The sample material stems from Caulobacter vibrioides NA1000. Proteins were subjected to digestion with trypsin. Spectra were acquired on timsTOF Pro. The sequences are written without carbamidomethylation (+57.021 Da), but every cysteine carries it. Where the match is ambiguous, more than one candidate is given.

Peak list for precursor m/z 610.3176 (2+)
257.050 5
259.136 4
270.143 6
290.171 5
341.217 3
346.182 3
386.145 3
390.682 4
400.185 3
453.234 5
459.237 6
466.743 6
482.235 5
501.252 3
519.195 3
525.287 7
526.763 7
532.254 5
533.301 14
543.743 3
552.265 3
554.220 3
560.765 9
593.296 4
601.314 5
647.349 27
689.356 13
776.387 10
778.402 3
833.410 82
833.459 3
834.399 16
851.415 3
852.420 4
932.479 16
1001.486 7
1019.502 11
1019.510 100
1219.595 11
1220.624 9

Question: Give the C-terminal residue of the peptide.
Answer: R (arginine).

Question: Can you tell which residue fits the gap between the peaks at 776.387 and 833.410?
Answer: It works out to 57.023, which fits glycine (G) (residue mass 57.021).

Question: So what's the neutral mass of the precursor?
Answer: A neutral mass of 1218.621 Da follows from (m/z − 1.00728) × 2.

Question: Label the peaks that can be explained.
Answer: 1019.510 y(10), 833.410 y(8), 647.349 y(6), 932.479 y(9), 533.301 y(5), 776.387 y(7), 270.143 b(3)-H2O, 466.743 y(9)²⁺, 601.314 prec-H2O²⁺, 400.185 VGEN internal, 501.252 y(10)-H2O²⁺

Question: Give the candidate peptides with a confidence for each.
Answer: TVSVGENGTTVR
Match confidence: 0.99